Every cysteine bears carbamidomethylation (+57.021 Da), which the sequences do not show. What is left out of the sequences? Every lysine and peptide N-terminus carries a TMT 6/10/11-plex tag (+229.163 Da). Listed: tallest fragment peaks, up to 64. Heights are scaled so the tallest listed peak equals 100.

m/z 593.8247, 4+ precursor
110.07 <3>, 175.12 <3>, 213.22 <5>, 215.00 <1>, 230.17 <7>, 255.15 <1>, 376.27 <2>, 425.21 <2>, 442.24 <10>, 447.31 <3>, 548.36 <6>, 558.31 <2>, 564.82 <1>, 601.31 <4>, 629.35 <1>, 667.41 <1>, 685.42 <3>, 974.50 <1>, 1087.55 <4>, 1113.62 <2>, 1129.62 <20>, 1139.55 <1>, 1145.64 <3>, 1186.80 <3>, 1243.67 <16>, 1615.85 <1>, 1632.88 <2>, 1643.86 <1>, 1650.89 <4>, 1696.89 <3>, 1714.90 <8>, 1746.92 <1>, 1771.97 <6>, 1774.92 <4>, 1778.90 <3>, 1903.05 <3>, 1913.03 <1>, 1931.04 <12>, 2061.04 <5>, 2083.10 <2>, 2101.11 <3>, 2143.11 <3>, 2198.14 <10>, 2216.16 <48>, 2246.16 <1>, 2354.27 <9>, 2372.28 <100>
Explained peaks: {"y1": 175.12, "cleaved tag": 230.17, "b9": 1129.62, "y10": 1243.67, "b13": 1615.85, "b16": 1913.03, "b18": 2198.14, "p": 2372.28}
Best hit: SLAEANNLSFPLEPLSRER - about even
Precursor neutral mass: 2371.270 Da

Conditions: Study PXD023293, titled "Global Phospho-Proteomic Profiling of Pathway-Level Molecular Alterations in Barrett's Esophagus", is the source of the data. The biological source of the sample is Homo sapiens. Experimental condition: material: esophageal biopsy; multiplexed: Barrett's esophagus, paired adjacent normal and non-Barrett's control biopsies. Digestion enzyme: trypsin. Note that the instrument was Q Exactive HF-X. The peak lists were processed by MaxQuant, which moves fragments of known charge to their 1+ m/z.